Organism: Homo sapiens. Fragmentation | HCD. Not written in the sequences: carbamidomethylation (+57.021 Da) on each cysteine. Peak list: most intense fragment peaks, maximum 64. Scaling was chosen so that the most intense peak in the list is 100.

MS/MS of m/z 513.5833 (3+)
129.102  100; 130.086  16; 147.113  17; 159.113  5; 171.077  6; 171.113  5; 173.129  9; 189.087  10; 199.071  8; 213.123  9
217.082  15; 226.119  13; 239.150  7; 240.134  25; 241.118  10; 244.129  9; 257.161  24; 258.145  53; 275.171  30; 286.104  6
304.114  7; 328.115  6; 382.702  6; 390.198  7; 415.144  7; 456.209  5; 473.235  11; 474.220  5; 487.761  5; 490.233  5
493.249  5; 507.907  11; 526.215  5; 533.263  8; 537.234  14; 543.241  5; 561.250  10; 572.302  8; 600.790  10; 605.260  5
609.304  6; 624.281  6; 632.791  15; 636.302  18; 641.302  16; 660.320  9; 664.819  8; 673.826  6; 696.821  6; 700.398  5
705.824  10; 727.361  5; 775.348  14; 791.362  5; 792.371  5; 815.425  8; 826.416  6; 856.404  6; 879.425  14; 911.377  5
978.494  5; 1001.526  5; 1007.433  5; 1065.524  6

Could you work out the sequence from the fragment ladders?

For precursor m/z 513.5833 and charge 3+: neutral mass 1537.728 Da.

Stepping through the y ions from the C-terminus, beginning from water plus a proton (19.018):
y1 147.113: +128.095 = K
y2 275.171: +128.058 = Q
y3 390.198: +115.027 = D
y4 537.234: +147.036 = M(+15.99)
y5 636.302: +99.068 = V
y7 879.425: +243.123 = a gap, perhaps D + K, or R + S
y8 978.494: +99.069 = V
y9 1065.524: +87.030 = S
MH+ exceeds the last y ion by 473.21, corresponding to an unresolved gap

b series (read from the N-terminus; start 1.007, a proton):
b2 258.145: +257.138 = a gap, perhaps E + K, or R + T
b4 474.220: +216.075 = a gap, perhaps D + T, or E + S
b5 561.250: +87.030 = S
b6 660.320: +99.070 = V
b7 775.348: +115.028 = D

Between the cleavages of b 775.348 and y 636.302, by the precursor mass: 128.09 = K

Together the steps give <gap 257.138><gap 216.075>SVDKVM[Oxidation]DQK, with each open stretch written as its mass.

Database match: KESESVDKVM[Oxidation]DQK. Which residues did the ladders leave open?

KE accounts for the 257.138 gap (calc. 257.138).
SE accounts for the 216.075 gap (calc. 216.075).
The whole peptide comes to 1537.729 Da, against 1537.728 measured.

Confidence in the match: 0.99
Annotated peaks: 147.113: y1 | 275.171: y2 | 390.198: y3 | 537.234: y4 | 636.302: y5 | 382.702: y6^2+ | 879.425: y7 | 978.494: y8 | 1065.524: y9 | 533.263: y9^2+ | 641.302: y11^2+ | 705.824: y12^2+ | 258.145: b2 | 474.220: b4 | 561.250: b5 | 660.320: b6 | 775.348: b7 | 632.791: b11^2+ | 696.821: b12^2+ | 129.102: y1-18 | 130.086: y1-17 | 257.161: y2-18 | 473.235: y4-64 | 572.302: y5-64 | 700.398: y6-64 | 815.425: y7-64 | 1001.526: y9-64 | 609.304: y11-64^2+ | 673.826: y12-64^2+ | 240.134: b2-18 | 241.118: b2-17 | 456.209: b4-18 | 543.241: b5-18 | 493.249: b9-17^2+ | 624.281: b11-17^2+ | 507.907: precursor-17^3+ | 189.087: internal ES-28 | 199.071: internal ES-18 | 217.082: internal ES | 244.129: internal DK | 286.104: internal SES-18 | 304.114: internal SES | 490.233: internal DKVM[Oxidation]